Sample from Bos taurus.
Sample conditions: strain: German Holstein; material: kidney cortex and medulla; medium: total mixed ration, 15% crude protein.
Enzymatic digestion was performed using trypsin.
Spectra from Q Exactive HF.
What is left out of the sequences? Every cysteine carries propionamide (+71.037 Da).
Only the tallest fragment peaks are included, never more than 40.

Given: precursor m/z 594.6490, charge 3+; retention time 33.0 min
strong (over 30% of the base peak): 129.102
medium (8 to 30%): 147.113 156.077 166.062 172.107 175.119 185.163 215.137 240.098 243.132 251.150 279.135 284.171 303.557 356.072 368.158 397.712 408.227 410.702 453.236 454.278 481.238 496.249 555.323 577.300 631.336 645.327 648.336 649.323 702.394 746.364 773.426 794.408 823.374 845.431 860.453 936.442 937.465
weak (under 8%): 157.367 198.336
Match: NSIHTIQQSAFTGLHK, secure
Error: +1.8 ppm; Explained intensity: 48%; Bond coverage: 8 of 15
Fragment assignments:
y1-H2O+: 129.102
y1+: 147.113
y2+: 284.171
b7++: 397.712
b8-NH3++: 453.236
y4+: 454.278
b9-H2O++: 496.249
y5+: 555.323
b6-H2O+: 648.336
b6-NH3+: 649.323
y6+: 702.394
y7+: 773.426
b7+: 794.408
y8+: 860.453